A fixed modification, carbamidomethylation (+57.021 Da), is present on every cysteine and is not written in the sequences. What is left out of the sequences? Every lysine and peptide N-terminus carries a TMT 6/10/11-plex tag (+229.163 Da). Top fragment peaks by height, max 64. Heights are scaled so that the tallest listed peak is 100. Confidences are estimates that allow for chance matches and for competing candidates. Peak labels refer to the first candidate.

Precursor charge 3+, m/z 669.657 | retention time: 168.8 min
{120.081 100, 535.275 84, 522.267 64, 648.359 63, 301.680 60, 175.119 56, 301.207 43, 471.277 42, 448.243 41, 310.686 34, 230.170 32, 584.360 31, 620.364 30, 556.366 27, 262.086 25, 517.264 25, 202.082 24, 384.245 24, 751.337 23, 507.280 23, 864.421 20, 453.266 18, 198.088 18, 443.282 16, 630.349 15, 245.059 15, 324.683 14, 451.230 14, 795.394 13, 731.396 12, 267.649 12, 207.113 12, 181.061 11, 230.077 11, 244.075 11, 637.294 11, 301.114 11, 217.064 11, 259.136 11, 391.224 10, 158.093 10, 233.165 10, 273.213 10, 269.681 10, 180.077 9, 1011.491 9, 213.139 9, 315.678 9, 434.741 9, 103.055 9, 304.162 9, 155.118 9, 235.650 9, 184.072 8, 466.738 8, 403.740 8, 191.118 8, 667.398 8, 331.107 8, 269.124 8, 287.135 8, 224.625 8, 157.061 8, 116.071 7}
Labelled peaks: 120.08 = imm(F) | 158.09 = y1-NH3 | 175.12 = y1 | 184.07 = int(NS-H2O) | 202.08 = int(NS) | 230.08 = int(ND) | 230.17 = whole tag | 262.09 = int(M[+15.9949]N) | 273.21 = a1 | 287.14 = y2-NH3 | 301.11 = int(NDA) | 301.21 = b1 | 304.16 = y2 | 384.25 = b2-CH4SO | 448.24 = b2 | 451.23 = y3 | 471.28 = b3-CH4SO | 507.28 = a3 | 517.26 = b3-H2O | 522.27 = y4 | 535.28 = b3 | 584.36 = b4-CH4SO | 620.36 = a4 | 630.35 = b4-H2O | 637.29 = y5 | 648.36 = b4 | 731.40 = b5-CH4SO | 751.34 = y6 | 795.39 = b5 | 864.42 = y7 | 1011.49 = y8
Sequence: AM[+15.9949]SIM[+15.9949]NSFINDAFER
Confidence: very high, 99%
Elemental formula: C83[13C]4H136N21[15N]O28S2
Monoisotopic mass: 2005.9440 Da
Explained intensity: 67%
Bond coverage: 13 of 14
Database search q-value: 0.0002
Stretches of unproven order: N6-S7

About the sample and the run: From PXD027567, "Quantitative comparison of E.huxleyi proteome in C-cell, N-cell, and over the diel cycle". In terms of species, the sample is from Emiliania huxleyi. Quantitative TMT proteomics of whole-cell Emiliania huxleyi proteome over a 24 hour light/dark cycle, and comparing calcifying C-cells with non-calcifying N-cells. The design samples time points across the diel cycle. The digest was prepared with trypsin. Instrument: Q Exactive HF, HCD.